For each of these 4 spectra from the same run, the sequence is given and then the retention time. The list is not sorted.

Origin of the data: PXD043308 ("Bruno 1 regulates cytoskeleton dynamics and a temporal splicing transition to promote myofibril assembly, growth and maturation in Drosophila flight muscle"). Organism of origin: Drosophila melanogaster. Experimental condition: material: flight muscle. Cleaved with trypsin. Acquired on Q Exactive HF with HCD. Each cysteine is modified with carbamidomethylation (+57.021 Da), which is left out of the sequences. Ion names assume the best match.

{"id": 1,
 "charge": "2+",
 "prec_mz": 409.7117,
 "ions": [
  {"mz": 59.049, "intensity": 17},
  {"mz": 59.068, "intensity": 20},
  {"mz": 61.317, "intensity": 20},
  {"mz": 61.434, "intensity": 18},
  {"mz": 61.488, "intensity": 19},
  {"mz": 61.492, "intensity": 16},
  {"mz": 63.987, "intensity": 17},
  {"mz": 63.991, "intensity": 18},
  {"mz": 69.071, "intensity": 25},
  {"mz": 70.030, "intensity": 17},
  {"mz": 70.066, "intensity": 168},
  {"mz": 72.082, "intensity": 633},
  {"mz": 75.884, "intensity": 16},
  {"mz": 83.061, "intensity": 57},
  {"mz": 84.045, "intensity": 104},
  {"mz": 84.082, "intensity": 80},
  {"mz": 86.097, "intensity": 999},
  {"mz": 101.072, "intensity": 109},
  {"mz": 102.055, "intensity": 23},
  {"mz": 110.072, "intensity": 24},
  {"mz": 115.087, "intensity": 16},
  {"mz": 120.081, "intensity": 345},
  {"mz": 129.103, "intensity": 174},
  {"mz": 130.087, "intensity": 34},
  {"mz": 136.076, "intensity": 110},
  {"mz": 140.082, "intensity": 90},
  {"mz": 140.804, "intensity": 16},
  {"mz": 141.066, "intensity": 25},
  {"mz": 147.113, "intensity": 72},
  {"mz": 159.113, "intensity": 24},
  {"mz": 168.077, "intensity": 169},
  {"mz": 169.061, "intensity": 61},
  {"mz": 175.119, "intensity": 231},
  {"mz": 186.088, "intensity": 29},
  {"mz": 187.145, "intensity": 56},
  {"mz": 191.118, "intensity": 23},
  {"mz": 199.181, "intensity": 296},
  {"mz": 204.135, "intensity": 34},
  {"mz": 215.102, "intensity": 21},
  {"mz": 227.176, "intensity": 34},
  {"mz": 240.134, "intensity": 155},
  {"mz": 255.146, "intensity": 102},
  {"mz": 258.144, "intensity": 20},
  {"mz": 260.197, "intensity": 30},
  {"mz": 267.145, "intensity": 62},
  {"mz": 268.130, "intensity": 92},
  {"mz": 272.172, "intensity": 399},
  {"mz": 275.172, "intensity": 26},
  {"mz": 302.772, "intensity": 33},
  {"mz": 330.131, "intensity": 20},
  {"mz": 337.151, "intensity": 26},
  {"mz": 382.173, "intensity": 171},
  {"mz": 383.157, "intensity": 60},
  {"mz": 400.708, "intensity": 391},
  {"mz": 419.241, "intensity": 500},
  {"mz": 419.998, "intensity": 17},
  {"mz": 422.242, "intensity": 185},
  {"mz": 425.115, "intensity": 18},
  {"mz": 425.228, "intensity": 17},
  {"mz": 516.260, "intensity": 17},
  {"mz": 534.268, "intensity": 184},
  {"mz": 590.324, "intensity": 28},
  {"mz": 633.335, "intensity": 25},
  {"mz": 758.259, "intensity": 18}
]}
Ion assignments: 175.119 (y1), 272.172 (y2), 419.241 (y3), 534.268 (y4), 633.335 (y5), 186.088 (b2), 255.146 (y2-NH3), 516.260 (y4-H2O), 168.077 (b2-H2O), 169.061 (b2-NH3), 267.145 (b3-H2O), 268.130 (b3-NH3), 382.173 (b4-H2O), 383.157 (b4-NH3), 101.072 (a1), 400.708 (parent-H2O++), 215.102 (int(VD)), 70.066 (imm P), 72.082 (imm V), 84.045 (imm Q-NH3), 120.081 (imm F)
Suggested sequence: QGVDFPR
Estimated confidence: 0.99
Next best: nothing close
RT: 38.6 min

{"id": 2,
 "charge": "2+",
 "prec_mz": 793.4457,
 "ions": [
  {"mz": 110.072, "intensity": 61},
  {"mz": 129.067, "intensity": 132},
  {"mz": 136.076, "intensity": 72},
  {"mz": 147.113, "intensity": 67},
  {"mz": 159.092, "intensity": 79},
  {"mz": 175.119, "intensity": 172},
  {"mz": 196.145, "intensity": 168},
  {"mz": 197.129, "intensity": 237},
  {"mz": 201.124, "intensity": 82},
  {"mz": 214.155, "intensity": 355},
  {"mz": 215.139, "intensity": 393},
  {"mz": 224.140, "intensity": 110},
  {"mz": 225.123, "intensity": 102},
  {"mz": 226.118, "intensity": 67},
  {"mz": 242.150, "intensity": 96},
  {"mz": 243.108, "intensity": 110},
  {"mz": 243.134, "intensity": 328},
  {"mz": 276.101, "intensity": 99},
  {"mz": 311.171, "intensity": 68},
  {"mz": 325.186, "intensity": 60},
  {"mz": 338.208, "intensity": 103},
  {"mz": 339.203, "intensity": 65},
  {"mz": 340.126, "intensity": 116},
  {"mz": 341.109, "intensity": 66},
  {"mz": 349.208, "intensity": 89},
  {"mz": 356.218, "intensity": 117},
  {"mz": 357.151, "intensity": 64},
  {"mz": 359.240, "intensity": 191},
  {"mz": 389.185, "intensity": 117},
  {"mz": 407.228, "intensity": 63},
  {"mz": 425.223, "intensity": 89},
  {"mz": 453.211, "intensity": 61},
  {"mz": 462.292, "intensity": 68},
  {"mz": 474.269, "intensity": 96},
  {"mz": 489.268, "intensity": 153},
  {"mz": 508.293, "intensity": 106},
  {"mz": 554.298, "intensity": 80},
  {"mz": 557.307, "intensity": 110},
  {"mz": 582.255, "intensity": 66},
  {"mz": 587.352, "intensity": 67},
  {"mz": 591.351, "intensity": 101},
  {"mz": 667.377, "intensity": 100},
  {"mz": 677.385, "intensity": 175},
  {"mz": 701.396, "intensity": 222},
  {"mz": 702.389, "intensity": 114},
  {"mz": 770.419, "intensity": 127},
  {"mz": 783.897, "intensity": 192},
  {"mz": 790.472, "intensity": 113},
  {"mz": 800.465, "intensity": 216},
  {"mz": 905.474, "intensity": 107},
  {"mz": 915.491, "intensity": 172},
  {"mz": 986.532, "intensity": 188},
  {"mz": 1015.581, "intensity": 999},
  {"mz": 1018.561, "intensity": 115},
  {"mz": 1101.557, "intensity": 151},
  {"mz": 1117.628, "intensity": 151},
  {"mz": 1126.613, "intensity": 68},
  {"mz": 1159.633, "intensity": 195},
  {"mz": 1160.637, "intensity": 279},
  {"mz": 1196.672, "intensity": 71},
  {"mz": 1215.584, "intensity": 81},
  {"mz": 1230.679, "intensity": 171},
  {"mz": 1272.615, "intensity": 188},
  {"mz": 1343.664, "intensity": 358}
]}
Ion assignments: 147.113 (y1), 349.208 (y3), 462.292 (y4), 677.385 (y6), 790.472 (y7), 1015.581 (y9), 508.293 (y9++), 1230.679 (y11), 243.134 (b2), 356.218 (b3), 1126.613 (y10-NH3), 225.123 (b2-H2O), 338.208 (b3-H2O), 215.139 (a2), 339.203 (int(PQL)), 554.298 (int(PQLSQ)), 667.377 (int(PQLSQI))
Suggested sequence: EILSQPQLSQITTK
Estimated confidence: 0.99
Next best: nothing close
RT: 53.0 min

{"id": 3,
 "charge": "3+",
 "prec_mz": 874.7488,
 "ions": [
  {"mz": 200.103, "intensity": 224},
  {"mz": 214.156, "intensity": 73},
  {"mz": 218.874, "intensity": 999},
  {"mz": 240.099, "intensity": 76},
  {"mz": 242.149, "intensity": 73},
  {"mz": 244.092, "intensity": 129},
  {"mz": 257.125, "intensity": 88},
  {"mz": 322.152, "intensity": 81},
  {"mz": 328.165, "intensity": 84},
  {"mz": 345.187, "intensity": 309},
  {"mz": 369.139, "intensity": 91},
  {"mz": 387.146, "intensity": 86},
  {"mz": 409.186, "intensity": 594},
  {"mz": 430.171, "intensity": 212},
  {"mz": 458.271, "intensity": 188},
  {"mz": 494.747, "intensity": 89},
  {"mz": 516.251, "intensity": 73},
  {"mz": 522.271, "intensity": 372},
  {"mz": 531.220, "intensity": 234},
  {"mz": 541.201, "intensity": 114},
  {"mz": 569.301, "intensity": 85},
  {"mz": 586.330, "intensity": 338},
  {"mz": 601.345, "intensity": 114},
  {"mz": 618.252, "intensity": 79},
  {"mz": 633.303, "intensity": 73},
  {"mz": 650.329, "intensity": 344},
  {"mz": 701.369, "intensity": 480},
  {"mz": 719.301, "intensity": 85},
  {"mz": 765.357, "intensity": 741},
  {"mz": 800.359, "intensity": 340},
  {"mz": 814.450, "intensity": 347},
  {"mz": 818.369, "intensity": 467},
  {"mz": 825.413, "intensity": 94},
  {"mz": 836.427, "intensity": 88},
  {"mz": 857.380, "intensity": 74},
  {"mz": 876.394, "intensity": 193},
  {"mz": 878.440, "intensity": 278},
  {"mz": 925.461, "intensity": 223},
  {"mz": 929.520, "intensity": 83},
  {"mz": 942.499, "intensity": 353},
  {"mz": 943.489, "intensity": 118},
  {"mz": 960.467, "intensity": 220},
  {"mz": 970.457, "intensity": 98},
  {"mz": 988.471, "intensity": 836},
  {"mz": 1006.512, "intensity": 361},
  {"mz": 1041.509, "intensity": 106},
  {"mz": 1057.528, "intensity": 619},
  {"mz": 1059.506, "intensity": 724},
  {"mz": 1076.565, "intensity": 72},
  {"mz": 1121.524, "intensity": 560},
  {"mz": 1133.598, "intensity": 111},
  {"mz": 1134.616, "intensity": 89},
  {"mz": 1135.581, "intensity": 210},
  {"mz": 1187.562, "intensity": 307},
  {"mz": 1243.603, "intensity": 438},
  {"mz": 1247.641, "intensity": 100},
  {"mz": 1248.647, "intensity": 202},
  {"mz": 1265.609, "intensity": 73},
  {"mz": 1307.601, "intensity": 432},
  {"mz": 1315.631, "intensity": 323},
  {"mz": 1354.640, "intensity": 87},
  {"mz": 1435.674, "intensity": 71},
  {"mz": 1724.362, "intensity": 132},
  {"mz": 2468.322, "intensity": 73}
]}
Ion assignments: 322.152 (y2), 409.186 (y3), 522.271 (y4), 650.329 (y5), 765.357 (y6), 878.440 (y7), 1006.512 (y8), 1121.524 (y9), 1307.601 (y10), 1435.674 (y11), 531.220 (b4), 618.252 (b5), 719.301 (b6), 818.369 (b7), 988.471 (b9), 494.747 (b9++), 1059.506 (b10), 1187.562 (b11), 1315.631 (b12), 345.187 (y3-CH4SO), 458.271 (y4-CH4SO), 586.330 (y5-CH4SO), 633.303 (y5-NH3), 942.499 (y8-CH4SO), 1057.528 (y9-CH4SO), 1243.603 (y10-CH4SO), 800.359 (b7-H2O), 857.380 (b8-H2O), 970.457 (b9-H2O), 1041.509 (b10-H2O), 200.103 (int(AQ)), 214.156 (int(QL-CO)), 242.149 (int(QL)), 244.092 (int(DQ)), 257.125 (int(QQ)), 430.171 (int(QWD))
Suggested sequence: YTEHSTVGLAQQWDQLDQLSM[Oxidation]R
Estimated confidence: 0.99
Next best: nothing close
RT: 62.0 min

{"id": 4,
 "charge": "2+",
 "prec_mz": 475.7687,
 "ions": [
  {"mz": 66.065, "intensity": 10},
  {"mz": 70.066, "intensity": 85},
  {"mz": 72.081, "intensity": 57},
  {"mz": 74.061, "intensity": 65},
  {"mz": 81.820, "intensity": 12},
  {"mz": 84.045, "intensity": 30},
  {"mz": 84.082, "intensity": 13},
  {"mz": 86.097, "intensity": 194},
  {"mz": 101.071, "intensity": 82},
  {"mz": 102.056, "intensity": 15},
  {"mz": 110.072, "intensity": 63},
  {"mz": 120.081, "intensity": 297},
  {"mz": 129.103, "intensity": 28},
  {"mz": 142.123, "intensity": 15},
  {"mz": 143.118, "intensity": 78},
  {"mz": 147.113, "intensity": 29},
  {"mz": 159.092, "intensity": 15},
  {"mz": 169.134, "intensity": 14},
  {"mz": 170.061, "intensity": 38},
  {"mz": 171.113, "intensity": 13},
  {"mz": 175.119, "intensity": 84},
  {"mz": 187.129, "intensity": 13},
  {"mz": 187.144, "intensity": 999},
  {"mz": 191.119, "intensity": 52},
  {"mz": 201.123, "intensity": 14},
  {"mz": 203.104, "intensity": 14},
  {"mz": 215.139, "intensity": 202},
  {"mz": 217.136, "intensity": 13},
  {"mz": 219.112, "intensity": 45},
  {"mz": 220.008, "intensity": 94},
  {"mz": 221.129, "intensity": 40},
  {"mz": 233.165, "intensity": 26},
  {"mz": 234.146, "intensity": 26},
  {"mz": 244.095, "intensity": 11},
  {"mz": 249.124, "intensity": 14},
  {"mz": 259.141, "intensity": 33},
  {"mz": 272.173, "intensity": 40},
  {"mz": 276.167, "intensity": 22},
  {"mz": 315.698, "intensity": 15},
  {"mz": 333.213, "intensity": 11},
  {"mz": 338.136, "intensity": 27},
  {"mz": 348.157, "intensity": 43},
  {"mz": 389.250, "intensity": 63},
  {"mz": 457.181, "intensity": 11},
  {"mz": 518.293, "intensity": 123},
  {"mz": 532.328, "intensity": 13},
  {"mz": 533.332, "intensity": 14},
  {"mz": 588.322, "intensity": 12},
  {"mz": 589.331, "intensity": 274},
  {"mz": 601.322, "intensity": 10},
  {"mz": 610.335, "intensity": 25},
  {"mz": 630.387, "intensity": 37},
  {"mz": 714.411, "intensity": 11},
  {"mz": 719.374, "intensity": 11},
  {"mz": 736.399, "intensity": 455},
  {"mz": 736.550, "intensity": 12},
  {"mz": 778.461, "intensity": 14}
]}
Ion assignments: 175.119 (y1), 276.167 (y2), 389.250 (y3), 518.293 (y4), 589.331 (y5), 736.399 (y6), 215.139 (b2), 259.141 (y2-NH3), 719.374 (y6-NH3), 74.061 (a1), 187.144 (a2), 191.119 (int(FA-CO)), 219.112 (int(FA)), 348.157 (int(FAE)), 84.045 (imm E-H2O), 86.097 (imm L/I), 102.056 (imm E), 120.081 (imm F)
Suggested sequence: TLFAEITR
Estimated confidence: 0.99
Next best: nothing close
RT: 51.0 min